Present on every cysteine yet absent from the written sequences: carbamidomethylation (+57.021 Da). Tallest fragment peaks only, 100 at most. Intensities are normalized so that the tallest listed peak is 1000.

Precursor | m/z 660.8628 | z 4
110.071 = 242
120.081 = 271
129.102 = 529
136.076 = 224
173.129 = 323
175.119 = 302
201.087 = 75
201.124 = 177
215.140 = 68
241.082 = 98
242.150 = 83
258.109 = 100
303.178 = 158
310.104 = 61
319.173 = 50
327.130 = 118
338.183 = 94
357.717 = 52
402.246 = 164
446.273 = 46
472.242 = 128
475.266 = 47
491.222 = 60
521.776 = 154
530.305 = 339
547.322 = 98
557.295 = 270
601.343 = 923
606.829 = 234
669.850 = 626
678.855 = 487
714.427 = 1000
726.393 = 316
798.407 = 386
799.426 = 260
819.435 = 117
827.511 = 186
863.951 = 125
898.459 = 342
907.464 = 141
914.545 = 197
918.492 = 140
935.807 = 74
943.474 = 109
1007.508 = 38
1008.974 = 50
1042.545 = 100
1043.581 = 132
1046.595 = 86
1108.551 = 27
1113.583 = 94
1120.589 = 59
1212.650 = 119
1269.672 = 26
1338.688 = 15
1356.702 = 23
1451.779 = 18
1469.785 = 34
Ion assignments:
175.119: y1 +R
303.178: y2 +Q
402.246: y3 +V
530.305: y4 +Q
601.343: y5 +A
714.427: y6 +L
357.717: y6++
827.511: y7 +I
914.545: y8 +S
1043.581: y9 +E
201.087: b2 +AE
943.474: b8
472.242: b8++
1042.545: b9 +V
521.776: b9++
1113.583: b10 +A
557.295: b10++
1212.650: b11 +V
606.829: b11++
1269.672: b12 +G
1356.702: b13 +S
678.855: b13++
1469.785: b14 +L
799.426: b15++ +Q
863.951: b16++ +E
907.464: b17++ +S
1338.688: b13-H2O
669.850: b13-H2O++
1451.779: b14-H2O
726.393: b14-H2O++
898.459: b17-H2O++
173.129: int SL-CO
201.124: int SL
242.150: int QL
258.109: int QE
110.071: Imm-H
Best match: AEVQHQLHVAVGSLQESILAQVQR (0.99)
Formula: C114H190N36O36
Mass error: +2.9 ppm
Bond coverage: 17 of 23
Protein match: Enhancer of mRNA-decapping protein 4 (EDC4, Q6P2E9)
Taxon: Homo sapiens
Precursor neutral mass: 2639.422 Da

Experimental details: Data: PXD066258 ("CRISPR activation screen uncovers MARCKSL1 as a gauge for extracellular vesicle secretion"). organism=Homo sapiens. The proteins had been digested by trypsin. Tandem mass spectra were obtained by HCD.